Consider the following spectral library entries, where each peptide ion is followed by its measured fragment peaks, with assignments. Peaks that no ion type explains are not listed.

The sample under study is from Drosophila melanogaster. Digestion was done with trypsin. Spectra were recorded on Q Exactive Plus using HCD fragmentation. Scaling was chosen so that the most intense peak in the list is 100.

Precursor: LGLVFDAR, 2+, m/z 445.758
72.082	7	immonium V
86.097	100	immonium L/I
120.081	2	immonium F
143.118	5	a2
171.113	12	b2
175.119	4	y1
185.165	8	int LV-CO
213.160	4	int LV
229.130	1	y2-NH3
246.156	35	y2
270.182	2	int GLV
284.197	13	b3
361.183	5	y3
508.252	25	y4
607.320	24	y5
720.403	7	y6
777.425	18	y7
Probability correct: 99%

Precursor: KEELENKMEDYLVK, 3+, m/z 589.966
129.103	100	y1-H2O
130.087	31	y1-NH3
136.076	24	immonium Y
147.113	44	y1
215.139	5	int EL-CO
240.134	11	b2-H2O
241.118	6	b2-NH3
243.133	7	int EL
246.181	24	y2
359.265	6	y3
370.160	6	b3-NH3
387.187	6	b3
449.223	7	y7(2+)
492.744	5	b8-H2O(2+)
500.270	7	b4
513.270	8	y8(2+)
522.328	20	y4
561.779	13	y9-NH3(2+)
566.274	6	b9(2+)
570.294	16	y9(2+)
584.291	54	precursor-NH3(3+)
615.269	5	b10-NH3(2+)
623.781	9	b10(2+)
624.288	12	b10(2+) isotope
629.311	8	b5
637.352	11	y5
691.357	6	y11(2+)
696.804	8	b11-NH3(2+)
705.312	10	b11(2+)
726.329	7	b6-NH3
743.353	6	b6
755.879	11	y12(2+)
761.857	11	b12(2+)
766.397	51	y6
802.877	6	b13-NH3(2+)
811.392	13	b13(2+)
820.399	37	y13(2+)
871.449	13	b7
897.438	45	y7
1139.578	5	y9
Probability correct: 99%

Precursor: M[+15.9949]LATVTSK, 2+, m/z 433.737
72.082	25	immonium V
74.061	64	immonium T
84.081	26	immonium K-NH3
86.097	32	immonium L/I
129.102	38	y1-H2O
130.086	7	y1-NH3
147.113	21	y1
197.129	7	b2-CH4SO
233.132	85	a2
234.145	12	y2
261.127	23	b2
332.163	11	b3
335.192	23	y3
401.737	100	precursor-CH4SO(2+)
424.736	17	precursor-H2O(2+)
535.309	23	y5
588.334	6	y6-H2O
606.346	64	y6
719.431	9	y7
Probability correct: 99%